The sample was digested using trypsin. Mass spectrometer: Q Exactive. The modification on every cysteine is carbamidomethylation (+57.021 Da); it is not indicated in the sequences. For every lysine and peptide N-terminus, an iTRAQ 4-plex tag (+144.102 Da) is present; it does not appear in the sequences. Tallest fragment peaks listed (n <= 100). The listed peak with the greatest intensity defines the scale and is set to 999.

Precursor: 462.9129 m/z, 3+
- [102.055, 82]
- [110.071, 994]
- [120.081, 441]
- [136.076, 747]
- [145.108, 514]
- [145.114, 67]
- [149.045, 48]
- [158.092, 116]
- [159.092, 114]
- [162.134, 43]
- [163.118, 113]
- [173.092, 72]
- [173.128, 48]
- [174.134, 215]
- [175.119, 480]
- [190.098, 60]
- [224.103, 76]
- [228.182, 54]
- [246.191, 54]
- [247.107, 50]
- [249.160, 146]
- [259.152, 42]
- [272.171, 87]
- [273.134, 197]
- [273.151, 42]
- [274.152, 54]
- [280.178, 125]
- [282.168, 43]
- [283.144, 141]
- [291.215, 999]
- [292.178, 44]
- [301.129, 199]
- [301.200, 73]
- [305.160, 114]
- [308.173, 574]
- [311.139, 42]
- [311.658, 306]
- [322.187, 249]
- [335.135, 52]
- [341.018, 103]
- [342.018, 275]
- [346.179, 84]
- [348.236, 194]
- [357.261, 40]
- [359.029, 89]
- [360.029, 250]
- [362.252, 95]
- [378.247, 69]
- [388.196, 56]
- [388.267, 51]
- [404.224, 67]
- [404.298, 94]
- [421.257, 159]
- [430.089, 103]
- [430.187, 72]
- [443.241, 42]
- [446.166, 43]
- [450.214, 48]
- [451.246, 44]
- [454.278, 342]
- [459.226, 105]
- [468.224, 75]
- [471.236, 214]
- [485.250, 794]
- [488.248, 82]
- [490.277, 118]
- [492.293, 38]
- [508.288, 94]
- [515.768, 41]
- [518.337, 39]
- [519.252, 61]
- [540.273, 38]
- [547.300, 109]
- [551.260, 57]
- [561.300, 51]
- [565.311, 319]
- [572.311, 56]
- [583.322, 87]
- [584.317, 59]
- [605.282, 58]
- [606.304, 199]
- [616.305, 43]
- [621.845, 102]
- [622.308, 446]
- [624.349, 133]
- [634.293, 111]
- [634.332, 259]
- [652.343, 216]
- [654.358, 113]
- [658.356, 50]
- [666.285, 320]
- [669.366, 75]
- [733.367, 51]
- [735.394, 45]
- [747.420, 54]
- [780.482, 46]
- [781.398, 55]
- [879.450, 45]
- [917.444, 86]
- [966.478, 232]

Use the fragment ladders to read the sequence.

Precursor m/z 462.9129 at 3+ works out to 1385.717 Da neutral mass.

y series, read from the C-terminus, beginning at water plus a proton (19.018):
y1 175.119: +156.101 = R
y2 322.187: +147.068 = F
y3 485.250: +163.063 = Y
y4 622.308: +137.058 = H
y5 735.394: +113.086 = L/I
y7 879.450: +144.056 = a gap that could be G + S
y8 966.478: +87.028 = S
Step from the final y ion to the whole peptide (MH+): 420.25 = a gap that could be L/I + Y, after taking off the terminal +144.10

b-ion series, N-terminus onward, starting at 1.007 (a proton):
b1 308.173: +307.166 = Y with the terminal +144.10
b2 421.257: +113.084 = L/I
b3 508.288: +87.031 = S
b4 565.311: +57.023 = G
b5 652.343: +87.032 = S

The spectrum matches YISGSIHYFR, whose calculated mass is 1385.721 Da. The ladders do not distinguish L from I.

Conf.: 0.99
Peak identities: 110.071 immonium H; 120.081 immonium F; 136.076 immonium Y; 145.108 tag ion; 158.092 y1-NH3; 175.119 y1; 273.134 internal-HY-CO; 280.178 a1; 283.144 internal-YF-CO; 301.129 internal-HY; 305.160 y2-NH3; 308.173 b1; 311.139 internal-YF; 311.658 y4(2+); 322.187 y2; 421.257 b2; 468.224 y3-NH3; 485.250 y3; 490.277 b3-H2O; 508.288 b3; 547.300 b4-H2O; 565.311 b4; 605.282 y4-NH3; 622.308 y4; 624.349 a5; 634.332 b5-H2O; 652.343 b5; 735.394 y5; 747.420 b6-H2O; 879.450 y7; 966.478 y8